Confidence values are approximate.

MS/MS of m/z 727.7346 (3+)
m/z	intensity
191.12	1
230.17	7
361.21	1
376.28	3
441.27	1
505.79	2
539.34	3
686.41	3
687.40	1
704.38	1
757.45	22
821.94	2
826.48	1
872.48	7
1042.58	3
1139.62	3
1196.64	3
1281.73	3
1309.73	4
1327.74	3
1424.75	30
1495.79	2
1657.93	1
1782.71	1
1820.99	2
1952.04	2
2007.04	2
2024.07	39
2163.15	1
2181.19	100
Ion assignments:
376.28 y1
539.34 y2
686.41 y3
757.45 y4
872.48 y5
1042.58 y7
1657.93 y10
1820.99 y11
361.21 b1
441.27 b3(2+)
505.79 b4(2+)
1139.62 b5
1196.64 b6
1309.73 b7
1424.75 b8
1495.79 b9
821.94 b10(2+)
1281.73 a7
2181.19 p
230.17 intact tag
Assignment: (tmt)-MYK(tmt)EEGLN(deam)AFYK(tmt), probability 0.99
Modified residues: a TMT 6/10/11-plex tag on the N-terminus, a TMT 6/10/11-plex tag on K3, deamidation on N8 and a TMT 6/10/11-plex tag on K12
Elemental formula: C93[13C]12H160N17[15N]3O27S
Calculated monoisotopic mass: 2180.1796 Da
Precursor mass error: +1.1 ppm
Explained intensity: 79%
Bonds covered: 11 of 11
Organism: Mus musculus
Order not shown by the fragments: none

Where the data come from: Sampled organism(s): Mus musculus. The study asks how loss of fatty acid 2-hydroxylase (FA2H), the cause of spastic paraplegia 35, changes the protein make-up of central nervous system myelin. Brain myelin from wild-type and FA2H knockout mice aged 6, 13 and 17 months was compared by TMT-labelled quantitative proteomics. Sample details: material: brain myelin; mixed conditions: wild type and FA2H knockout at 6, 13 and 17 months. Proteins were proteolysed with trypsin. MS instrument: LTQ Orbitrap Velos. Charge deconvolution was applied to those fragments whose charge was readable.